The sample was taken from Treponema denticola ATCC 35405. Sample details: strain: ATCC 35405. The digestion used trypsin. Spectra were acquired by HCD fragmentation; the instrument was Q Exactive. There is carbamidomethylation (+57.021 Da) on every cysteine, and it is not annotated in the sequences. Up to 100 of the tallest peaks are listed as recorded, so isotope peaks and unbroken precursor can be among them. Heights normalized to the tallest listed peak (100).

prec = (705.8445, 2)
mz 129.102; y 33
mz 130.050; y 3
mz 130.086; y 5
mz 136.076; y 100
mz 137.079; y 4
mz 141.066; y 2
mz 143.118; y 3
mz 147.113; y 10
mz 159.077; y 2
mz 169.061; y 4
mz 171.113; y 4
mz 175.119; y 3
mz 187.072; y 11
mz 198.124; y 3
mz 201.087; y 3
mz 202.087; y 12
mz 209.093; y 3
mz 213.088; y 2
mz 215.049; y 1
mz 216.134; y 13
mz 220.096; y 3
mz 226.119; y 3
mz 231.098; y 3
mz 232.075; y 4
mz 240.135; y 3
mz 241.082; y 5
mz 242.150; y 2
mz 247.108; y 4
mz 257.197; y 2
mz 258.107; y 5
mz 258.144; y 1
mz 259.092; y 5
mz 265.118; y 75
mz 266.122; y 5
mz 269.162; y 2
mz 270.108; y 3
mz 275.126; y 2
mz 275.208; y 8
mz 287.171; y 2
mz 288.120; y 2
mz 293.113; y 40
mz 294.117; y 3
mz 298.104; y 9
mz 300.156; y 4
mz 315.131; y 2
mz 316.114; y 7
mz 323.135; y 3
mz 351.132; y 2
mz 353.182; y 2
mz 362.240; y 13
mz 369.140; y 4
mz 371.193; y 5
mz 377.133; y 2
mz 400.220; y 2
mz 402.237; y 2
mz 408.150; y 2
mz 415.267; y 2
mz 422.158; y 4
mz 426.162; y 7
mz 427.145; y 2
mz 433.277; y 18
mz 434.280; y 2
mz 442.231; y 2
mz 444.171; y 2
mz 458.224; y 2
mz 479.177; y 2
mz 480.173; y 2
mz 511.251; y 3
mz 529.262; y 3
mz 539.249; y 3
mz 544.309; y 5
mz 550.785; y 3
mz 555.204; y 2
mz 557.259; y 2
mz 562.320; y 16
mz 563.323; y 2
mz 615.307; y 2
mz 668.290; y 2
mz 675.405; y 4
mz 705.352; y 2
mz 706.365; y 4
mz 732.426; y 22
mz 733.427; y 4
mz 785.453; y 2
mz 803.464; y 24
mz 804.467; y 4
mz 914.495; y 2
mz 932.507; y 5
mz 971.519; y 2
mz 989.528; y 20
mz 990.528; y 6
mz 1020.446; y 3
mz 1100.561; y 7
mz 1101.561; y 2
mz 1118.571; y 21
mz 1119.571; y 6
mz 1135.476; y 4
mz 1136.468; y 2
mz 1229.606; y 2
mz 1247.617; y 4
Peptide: YEEGEAGIEASKK, 99%
Mods: none
Formula: C60H95N15O24
Matched intensity: 85%
Bonds covered: 12 of 12
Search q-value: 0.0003
Organism: Treponema denticola
Observed mass: 1409.674 Da
Order taken from the database: none
Matched peaks: 129.102 -> y1-H2O; 130.086 -> y1-NH3; 136.076 -> Imm-Y; 137.079 -> Imm-Y isotope; 141.066 -> int(AS-H2O); 143.118 -> int(GI-CO); 147.113 -> y1; 159.077 -> int(AS); 169.061 -> int(EG-H2O); 171.113 -> int(GI); 187.072 -> int(EG); 198.124 -> int(SK-H2O); 201.087 -> int(EA); 216.134 -> int(SK); 231.098 -> int(EE-CO); 241.082 -> int(EE-H2O); 242.150 -> int(AGI); 257.197 -> y2-H2O; 258.107 -> int(GEA); 259.092 -> int(EE); 265.118 -> a2; 266.122 -> a2 isotope; 269.162 -> int(ASK-H2O); 270.108 -> int(EAS-H2O); 275.208 -> y2; 287.171 -> int(ASK); 288.120 -> int(EAS); 293.113 -> b2; 294.117 -> b2 isotope; 298.104 -> int(EEG-H2O); 300.156 -> int(GIE); 315.131 -> int(GEAG); 316.114 -> int(EEG); 362.240 -> y3; 371.193 -> int(EAGI); 402.237 -> y8^2+; 415.267 -> y4-H2O; 422.158 -> b3; 433.277 -> y4; 434.280 -> y4 isotope; 479.177 -> b4; 544.309 -> y5-H2O; 550.785 -> y11-H2O^2+; 562.320 -> y5; 563.323 -> y5 isotope; 615.307 -> y12-H2O^2+; 675.405 -> y6; 732.426 -> y7; 733.427 -> y7 isotope; 785.453 -> y8-H2O; 803.464 -> y8; 804.467 -> y8 isotope; 914.495 -> y9-H2O; 932.507 -> y9; 971.519 -> y10-H2O; 989.528 -> y10; 990.528 -> y10 isotope; 1100.561 -> y11-H2O; 1101.561 -> y11-H2O isotope; 1118.571 -> y11; 1119.571 -> y11 isotope; 1229.606 -> y12-H2O; 1247.617 -> y12